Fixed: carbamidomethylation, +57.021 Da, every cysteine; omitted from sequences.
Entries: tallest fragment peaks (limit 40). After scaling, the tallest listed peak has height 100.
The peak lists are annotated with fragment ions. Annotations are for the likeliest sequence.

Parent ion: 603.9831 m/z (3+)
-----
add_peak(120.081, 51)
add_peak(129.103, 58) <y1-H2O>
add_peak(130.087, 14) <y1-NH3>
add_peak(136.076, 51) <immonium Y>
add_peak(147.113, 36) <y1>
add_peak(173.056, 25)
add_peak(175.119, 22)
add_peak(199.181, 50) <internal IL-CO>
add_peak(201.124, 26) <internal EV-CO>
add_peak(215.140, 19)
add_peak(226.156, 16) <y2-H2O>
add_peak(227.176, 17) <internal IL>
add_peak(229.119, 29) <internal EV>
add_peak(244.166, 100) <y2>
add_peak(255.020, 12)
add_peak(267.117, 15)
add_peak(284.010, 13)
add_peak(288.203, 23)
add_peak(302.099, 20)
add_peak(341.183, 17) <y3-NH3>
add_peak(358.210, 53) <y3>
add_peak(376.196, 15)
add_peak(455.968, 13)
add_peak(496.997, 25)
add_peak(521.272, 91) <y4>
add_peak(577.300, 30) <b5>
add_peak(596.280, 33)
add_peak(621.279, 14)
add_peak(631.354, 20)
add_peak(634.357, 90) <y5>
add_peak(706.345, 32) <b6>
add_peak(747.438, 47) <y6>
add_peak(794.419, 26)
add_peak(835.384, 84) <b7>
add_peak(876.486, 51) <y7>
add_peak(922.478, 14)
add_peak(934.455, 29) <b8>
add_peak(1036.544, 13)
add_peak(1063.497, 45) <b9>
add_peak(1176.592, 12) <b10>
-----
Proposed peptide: KYGEVEEVEILYNPK
Conf.: 0.99
Calculated monoisotopic mass: 1808.9196 Da; Mass error: +4.3 ppm; Taxon: Homo sapiens; Precursor neutral mass: 1808.927 Da; Order not fixed by the main ion series: K1-V5

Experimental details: Source organism: Homo sapiens. Conditions of this sample: strain: HEK293T; material: cells; method: Q Exactive, data-dependent MS/MS. The peptides result from digestion with trypsin. Peptides were fragmented with HCD.